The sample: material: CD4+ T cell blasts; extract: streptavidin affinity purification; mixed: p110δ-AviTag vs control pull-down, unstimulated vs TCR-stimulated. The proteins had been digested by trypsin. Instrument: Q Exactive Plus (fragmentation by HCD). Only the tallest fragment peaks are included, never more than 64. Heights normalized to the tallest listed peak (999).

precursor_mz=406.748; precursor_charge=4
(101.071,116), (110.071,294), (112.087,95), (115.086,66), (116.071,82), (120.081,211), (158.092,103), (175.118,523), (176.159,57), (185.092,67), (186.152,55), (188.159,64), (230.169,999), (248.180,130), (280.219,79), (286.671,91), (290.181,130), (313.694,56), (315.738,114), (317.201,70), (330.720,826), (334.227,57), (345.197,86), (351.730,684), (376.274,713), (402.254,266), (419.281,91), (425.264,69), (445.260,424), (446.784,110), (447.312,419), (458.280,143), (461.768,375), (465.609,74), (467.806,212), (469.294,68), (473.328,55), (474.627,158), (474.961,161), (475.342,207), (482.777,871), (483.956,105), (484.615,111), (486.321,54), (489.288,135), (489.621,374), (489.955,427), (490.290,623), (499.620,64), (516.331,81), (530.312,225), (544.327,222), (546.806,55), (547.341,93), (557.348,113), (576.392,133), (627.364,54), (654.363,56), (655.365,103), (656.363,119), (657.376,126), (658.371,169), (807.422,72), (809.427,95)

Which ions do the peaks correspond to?
y1 175.118; y3++ 330.720; y5++ 461.768; b2++ 351.730; b3++ 425.264; b4++ 482.777; b5++ 546.806; b6+++ 483.956; y1-NH3 158.092; Q immonium 101.071; R-NH3 immonium 112.087; F immonium 120.081; intact tag 230.169

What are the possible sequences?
{"[+229.1629]-K[+229.1629]DFDQK[+229.1629]R": "probable"}

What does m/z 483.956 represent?
The ion b6+++ gives the peak at m/z 483.956; it corresponds to the first 6 residues (KDFDQK), charge 3+.

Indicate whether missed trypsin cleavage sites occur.
Missed after K1 and K6; count 2.

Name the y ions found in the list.
y1, y3 and y5.

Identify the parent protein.
Ribosomal oxygenase 2 (Riox2, Q8CD15), residues 126 to 132.